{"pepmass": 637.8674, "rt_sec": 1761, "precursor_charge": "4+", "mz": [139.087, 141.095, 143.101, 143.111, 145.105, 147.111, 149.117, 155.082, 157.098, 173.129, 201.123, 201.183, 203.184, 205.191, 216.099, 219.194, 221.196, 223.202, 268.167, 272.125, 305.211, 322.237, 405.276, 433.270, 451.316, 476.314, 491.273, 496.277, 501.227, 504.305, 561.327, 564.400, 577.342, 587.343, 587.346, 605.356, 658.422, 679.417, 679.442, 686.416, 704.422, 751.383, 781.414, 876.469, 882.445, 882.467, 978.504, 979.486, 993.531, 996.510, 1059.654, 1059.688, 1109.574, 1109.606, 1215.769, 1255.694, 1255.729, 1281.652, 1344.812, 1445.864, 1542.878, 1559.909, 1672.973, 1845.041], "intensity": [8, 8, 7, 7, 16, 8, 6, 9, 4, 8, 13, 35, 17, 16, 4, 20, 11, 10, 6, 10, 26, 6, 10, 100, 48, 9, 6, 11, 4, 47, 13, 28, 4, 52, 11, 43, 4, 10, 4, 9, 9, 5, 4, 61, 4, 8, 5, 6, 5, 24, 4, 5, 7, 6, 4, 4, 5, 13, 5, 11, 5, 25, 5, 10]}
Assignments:
451.316: y1
564.400: y2
679.417: y3
1215.769: y8
1344.812: y9
1445.864: y10
1559.909: y11
1672.973: y12
1845.041: y14
433.270: b1
504.305: b2
605.356: b3
704.422: b4
876.469: b6
1542.878: y11-NH3
587.346: b3-H2O
686.416: b4-H2O
405.276: a1
476.314: a2
155.082: PG internal
157.098: VG internal
173.129: TV-CO internal
201.123: TV internal
216.099: NT internal
268.167: PGL internal
272.125: VGD internal
496.277: PGLLD internal
305.211: intact tag
Likeliest peptide: (+304.21)-QATVGDINTERPGLLDLK(+304.21)
Confidence: near certain
Theoretical neutral mass: 2547.4482 Da
Error: -3.0 ppm
Share of listed intensity explained: 60%
Cleavages seen: 12 of 17
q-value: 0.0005
From protein: Acyl-CoA-binding protein (REEP5, A0ABI7WN12)
Species: Felis catus

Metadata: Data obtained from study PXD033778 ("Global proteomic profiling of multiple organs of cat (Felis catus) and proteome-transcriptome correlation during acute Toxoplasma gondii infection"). Species: Felis catus. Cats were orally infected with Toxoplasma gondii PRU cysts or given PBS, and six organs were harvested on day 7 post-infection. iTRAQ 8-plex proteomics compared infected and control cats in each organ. The sample: time: 7 days post-infection. Protein digestion was performed with trypsin. Mass spectrometer: TripleTOF 5600.